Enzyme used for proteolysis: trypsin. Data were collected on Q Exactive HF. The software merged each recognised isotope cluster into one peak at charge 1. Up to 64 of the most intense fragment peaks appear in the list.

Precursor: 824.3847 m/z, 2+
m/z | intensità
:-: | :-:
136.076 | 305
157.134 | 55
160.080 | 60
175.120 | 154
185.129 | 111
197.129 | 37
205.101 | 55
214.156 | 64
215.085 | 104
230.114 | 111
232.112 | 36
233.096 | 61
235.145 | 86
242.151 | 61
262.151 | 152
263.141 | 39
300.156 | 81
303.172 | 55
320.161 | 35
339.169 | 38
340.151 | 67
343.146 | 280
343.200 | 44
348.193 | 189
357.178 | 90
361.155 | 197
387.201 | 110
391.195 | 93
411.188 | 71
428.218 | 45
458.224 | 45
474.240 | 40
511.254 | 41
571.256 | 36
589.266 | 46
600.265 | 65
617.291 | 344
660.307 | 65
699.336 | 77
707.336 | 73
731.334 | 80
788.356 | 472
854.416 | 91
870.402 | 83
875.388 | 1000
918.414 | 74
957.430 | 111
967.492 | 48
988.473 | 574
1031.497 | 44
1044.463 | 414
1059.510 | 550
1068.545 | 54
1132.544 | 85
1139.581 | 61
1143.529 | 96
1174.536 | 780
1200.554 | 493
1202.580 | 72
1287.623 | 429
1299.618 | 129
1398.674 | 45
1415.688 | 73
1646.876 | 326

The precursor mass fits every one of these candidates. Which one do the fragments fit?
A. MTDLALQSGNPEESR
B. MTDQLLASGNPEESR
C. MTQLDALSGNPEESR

Selected: C, MTQLDALSGNPEESR. Matched b and y ions per candidate: 10 for A, 12 for B and 17 for C.

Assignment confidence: 0.99
Identified fragments: {"175.120": "y1", "262.151": "y2", "391.195": "y3", "617.291": "y5", "731.334": "y6", "788.356": "y7", "875.388": "y8", "988.473": "y9", "1059.510": "y10", "1174.536": "y11", "1287.623": "y12", "1415.688": "y13", "233.096": "b2", "361.155": "b3", "474.240": "b4", "589.266": "b5", "660.307": "b6", "600.265": "y5-NH3", "699.336": "y13-H2O++", "215.085": "b2-H2O", "343.146": "b3-H2O", "571.256": "b5-H2O", "205.101": "a2", "157.134": "int. AL-CO", "185.129": "int. AL", "214.156": "int. QL-CO", "230.114": "int. TQ", "242.151": "int. QL", "300.156": "int. LDA", "343.200": "int. TQL", "357.178": "int. QLD", "428.218": "int. QLDA", "458.224": "int. TQLD"}